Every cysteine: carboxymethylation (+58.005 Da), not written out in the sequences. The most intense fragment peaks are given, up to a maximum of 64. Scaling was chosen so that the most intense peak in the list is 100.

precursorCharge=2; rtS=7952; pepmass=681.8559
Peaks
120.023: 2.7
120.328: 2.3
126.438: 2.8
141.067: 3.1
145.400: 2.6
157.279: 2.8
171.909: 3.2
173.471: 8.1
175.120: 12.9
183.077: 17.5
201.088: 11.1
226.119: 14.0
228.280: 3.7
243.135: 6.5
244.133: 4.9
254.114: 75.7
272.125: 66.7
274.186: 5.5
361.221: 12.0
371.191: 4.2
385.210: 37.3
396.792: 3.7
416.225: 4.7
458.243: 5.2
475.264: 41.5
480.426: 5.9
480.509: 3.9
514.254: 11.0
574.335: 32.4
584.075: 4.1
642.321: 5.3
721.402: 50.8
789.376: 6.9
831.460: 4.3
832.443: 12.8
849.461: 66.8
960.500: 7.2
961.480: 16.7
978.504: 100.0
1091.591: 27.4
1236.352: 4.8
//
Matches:
1) [Acetyl]-ASALEQFVNSVR (prob. 0.99)
PTMs: acetylation on the N-terminus; Monoisotopic mass: 1361.6939 Da; Precursor mass error: +2.4 ppm; Share of listed intensity explained: 87%; Cleavages seen: 10 of 11; Order taken from the database: A1-S2
Fragment matches: 175.120 is y1 | 274.186 is y2 | 361.221 is y3 | 475.264 is y4 | 574.335 is y5 | 721.402 is y6 | 849.461 is y7 | 978.504 is y8 | 1091.591 is y9 | 201.088 is b2 | 272.125 is b3 | 385.210 is b4 | 514.254 is b5 | 789.376 is b7 | 416.225 is y7-H2O 2+ | 960.500 is y8-H2O | 961.480 is y8-NH3 | 183.077 is b2-H2O | 254.114 is b3-H2O | 244.133 is a3 | 243.135 is internal LE | 371.191 is internal LEQ

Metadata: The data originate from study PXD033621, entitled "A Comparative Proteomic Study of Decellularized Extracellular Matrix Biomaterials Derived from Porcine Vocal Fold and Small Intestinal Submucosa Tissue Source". Source organism: Sus scrofa. Conditions of this sample: material: vocal fold; treatment: decellularized. The peptides come from proteins digested with trypsin. Mass spectrometer used: Orbitrap Fusion.